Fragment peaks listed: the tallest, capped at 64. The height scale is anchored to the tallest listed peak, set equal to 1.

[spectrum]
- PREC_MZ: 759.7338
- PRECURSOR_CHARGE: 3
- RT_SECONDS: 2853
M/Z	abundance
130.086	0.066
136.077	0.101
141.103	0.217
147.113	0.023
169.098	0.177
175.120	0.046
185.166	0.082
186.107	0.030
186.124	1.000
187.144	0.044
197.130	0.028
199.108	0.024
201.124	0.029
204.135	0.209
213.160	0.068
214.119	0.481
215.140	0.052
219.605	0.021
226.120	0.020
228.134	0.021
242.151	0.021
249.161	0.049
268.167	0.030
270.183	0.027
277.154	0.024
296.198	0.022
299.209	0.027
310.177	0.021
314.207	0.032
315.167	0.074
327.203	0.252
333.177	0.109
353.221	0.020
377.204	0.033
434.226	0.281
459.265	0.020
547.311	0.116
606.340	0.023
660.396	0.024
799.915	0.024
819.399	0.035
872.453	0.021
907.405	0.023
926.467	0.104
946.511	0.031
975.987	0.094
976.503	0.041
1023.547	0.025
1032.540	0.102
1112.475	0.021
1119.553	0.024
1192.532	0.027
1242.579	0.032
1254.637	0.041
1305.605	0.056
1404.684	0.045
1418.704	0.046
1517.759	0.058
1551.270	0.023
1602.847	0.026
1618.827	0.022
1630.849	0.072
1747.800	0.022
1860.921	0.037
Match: NVLVTLYERDEGNNLLTEK(cam) (confidence 45%); alternatively NVLVTLYERDEGNNLLTE(cam)K (confidence 30%)
The doubt is over which residue is modified.
Precursor neutral mass: 2276.180 Da
Annotated peaks (top candidate):
| m/z | ion |
|---|---|
| 136.077 | Imm-Y |
| 185.166 | internal-VL-CO |
| 186.124 | a2 |
| 187.144 | internal-TL-CO |
| 197.130 | internal-TL-H2O |
| 201.124 | internal-VT |
| 204.135 | y1 |
| 213.160 | internal-VL |
| 214.119 | b2 |
| 215.140 | internal-TL |
| 228.134 | internal-NL |
| 249.161 | internal-LY-CO |
| 277.154 | internal-LY |
| 296.198 | internal-LVT-H2O |
| 299.209 | a3 |
| 310.177 | b3-NH3 |
| 314.207 | internal-LVT |
| 315.167 | y2-H2O |
| 327.203 | b3 |
| 333.177 | y2 |
| 434.226 | y3 |
| 547.311 | y4 |
| 660.396 | y5 |
| 819.399 | y13++ |
| 926.467 | y15++ |
| 975.987 | y16++ |
| 1032.540 | y17++ |

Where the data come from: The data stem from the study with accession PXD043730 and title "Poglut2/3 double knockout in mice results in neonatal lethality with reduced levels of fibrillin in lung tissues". The sample originates from Mus musculus. Cleavage enzyme: trypsin. Acquisition details: instrument Q Exactive, fragmentation HCD.